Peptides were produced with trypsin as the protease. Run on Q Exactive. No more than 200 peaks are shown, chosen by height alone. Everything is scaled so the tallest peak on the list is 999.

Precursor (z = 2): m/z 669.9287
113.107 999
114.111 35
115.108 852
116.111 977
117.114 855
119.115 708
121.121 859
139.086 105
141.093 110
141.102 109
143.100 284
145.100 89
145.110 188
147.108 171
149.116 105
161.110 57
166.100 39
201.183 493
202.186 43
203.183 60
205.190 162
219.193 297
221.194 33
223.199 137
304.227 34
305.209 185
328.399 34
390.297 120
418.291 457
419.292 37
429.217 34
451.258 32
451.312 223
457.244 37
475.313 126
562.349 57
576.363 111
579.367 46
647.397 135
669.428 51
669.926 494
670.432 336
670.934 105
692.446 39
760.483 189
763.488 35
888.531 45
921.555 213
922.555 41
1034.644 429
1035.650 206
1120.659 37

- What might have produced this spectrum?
  [+304.2054]-LGTALQK[+304.2054] (almost certain, 99%)

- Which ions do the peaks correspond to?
  reporter ion (113.107) | reporter ion (114.111) | reporter ion (115.108) | reporter ion (116.111) | reporter ion (117.114) | reporter ion (119.115) | reporter ion (121.121) | whole tag (305.209) | a1 (390.297) | b1 (418.291) | b1 isotope (419.292) | y1 (451.312) | b2 (475.313) | y2-NH3 (562.349) | b3 (576.363) | y2 (579.367) | b4 (647.397) | p 2+ (669.926) | p 2+ isotope (670.432) | p 2+ 2nd isotope (670.934) | y3 (692.446) | b5 (760.483) | y4 (763.488) | b6 (888.531) | y6 (921.555) | y6 isotope (922.555)

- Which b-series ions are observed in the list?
  b1, b2, b3, b4, b5 and b6.